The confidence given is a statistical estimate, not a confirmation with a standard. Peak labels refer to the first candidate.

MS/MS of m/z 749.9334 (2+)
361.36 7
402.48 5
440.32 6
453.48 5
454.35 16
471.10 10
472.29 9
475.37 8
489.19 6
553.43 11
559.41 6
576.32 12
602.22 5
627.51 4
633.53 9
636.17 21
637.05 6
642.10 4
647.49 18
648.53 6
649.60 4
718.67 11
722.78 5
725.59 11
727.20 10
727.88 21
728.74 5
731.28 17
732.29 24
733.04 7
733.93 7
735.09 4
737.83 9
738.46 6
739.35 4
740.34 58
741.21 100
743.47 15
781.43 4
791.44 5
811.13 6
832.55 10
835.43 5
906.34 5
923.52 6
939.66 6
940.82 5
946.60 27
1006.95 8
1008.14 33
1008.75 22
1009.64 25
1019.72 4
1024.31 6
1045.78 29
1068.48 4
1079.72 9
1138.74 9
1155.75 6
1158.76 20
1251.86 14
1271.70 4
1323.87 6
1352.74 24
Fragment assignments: y3 +ITK = 361.36; y4 +N = 475.37; y5 +T = 576.32; y6 +A = 647.49; y7 +A = 718.67; y8 +N = 832.55; y9 +N = 946.60; y10 +V = 1045.78; y11 +L = 1158.76; b4 = 454.35; b5 +V = 553.43; b7 +NN = 781.43; b9 +AA = 923.52; b11 +TN = 1138.74; b12 +I = 1251.86; b13 +T = 1352.74; y5-NH3 = 559.41; parent-H2O(2+) = 741.21; y6 13C = 648.53
Likeliest peptide: LNILVNNAATNITK
Chance of being right: 99%
Runners-up: -
Chemical formula: C65H115N19O21; Calculated mass: 1497.8515 Da; Error: +0.5 ppm; Intensity explained: 43%; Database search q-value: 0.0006; Measured neutral mass: 1497.852 Da; Order taken from the database: L1-I3

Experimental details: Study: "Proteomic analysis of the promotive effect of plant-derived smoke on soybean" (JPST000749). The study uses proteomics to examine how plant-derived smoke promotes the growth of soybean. Conditions of this sample: organism: Glycine max (soybean). Digest: trypsin. Tandem mass spectra were obtained on LTQ Orbitrap. Fragments were measured at unit resolution, so match them within 0.5 m/z.